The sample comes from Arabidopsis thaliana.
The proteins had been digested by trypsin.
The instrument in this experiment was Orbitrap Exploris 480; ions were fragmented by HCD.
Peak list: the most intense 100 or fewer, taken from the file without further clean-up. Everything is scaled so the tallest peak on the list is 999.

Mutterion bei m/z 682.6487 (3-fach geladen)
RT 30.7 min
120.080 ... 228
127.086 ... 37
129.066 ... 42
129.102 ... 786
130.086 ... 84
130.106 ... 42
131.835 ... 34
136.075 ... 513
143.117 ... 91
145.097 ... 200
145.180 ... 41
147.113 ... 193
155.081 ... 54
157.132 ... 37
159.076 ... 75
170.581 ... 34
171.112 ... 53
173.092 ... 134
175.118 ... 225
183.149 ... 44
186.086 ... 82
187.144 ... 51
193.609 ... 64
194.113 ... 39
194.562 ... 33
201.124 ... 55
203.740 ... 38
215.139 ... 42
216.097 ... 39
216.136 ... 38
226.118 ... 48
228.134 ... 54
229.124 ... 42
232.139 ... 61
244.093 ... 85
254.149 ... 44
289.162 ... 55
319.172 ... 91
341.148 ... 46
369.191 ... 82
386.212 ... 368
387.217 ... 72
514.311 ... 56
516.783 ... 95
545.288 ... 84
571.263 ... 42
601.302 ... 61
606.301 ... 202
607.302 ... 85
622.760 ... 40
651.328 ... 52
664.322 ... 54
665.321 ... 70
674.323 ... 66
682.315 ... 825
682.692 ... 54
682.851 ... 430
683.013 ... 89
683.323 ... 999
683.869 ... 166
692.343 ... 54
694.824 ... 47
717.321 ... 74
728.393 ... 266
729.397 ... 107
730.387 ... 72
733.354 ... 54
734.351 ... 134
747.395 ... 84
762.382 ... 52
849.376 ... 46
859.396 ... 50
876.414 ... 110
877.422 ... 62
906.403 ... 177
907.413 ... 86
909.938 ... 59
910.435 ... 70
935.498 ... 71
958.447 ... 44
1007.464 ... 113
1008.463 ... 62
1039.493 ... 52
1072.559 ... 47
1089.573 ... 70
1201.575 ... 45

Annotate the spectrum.
m/z 175.118: y1
m/z 232.139: y2
m/z 289.162: y3
m/z 386.212: y4
m/z 193.609: y4^2
m/z 606.301: y6
m/z 734.351: y7
m/z 849.376: y8
m/z 906.403: y9
m/z 1007.464: y10
m/z 762.382: b7
m/z 876.414: b8
m/z 1039.493: b9
m/z 369.191: y4-NH3
m/z 717.321: y7-NH3
m/z 674.323: b6-NH3
m/z 859.396: b8-NH3
m/z 120.080: Imm-F
m/z 136.075: Imm-Y
m/z 387.217: y4 M+1
m/z 607.302: y6 M+1
m/z 877.422: b8 M+1
m/z 907.413: y9 M+1
m/z 1008.463: y10 M+1

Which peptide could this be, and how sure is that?
1) KTAENFANYTGDQGYPGGR, very strong, 99%

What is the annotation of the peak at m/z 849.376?
The ion y8 accounts for m/z 849.376: the last 8 residues (DQGYPGGR), charge 1+.

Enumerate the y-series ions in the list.
y1, y2, y3, y4, y6, y7, y8, y9 and y10.